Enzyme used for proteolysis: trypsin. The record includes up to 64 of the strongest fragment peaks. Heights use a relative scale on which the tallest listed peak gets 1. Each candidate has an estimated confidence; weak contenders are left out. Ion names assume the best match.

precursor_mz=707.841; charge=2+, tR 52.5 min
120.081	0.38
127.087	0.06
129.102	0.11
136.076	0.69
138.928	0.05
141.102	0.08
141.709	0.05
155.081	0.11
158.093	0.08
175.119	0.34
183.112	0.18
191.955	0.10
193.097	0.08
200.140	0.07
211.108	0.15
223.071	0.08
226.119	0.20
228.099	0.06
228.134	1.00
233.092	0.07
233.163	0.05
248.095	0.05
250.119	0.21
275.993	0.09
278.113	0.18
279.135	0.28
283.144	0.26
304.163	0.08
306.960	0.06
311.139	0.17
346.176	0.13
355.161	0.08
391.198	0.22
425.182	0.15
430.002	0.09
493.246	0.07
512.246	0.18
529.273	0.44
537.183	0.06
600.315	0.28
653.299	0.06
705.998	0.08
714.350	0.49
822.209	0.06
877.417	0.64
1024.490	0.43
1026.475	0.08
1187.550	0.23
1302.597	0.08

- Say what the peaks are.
  120.08 F immonium | 136.08 Y immonium | 158.09 y1-NH3 | 175.12 y1 | 200.14 a2 | 211.11 b2-NH3 | 226.12 int(PQ) | 228.13 b2 | 250.12 int(NY-CO) | 278.11 int(NY) | 283.14 int(YF-CO) | 304.16 y2 | 311.14 int(YF) | 355.16 int(PQE) | 391.20 b3 | 425.18 int(NYF) | 512.25 y4-NH3 | 529.27 y4 | 600.32 y5 | 714.35 y6 | 877.42 y7 | 1024.49 y8 | 1187.55 y9

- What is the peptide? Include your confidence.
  {"INYFYNAPQER": "99%"}

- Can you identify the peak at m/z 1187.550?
  That's y9 at m/z 1187.550, in other words the last 9 residues (YFYNAPQER), charge 1+.

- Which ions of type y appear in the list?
  y1, y2, y4, y5, y6, y7, y8 and y9.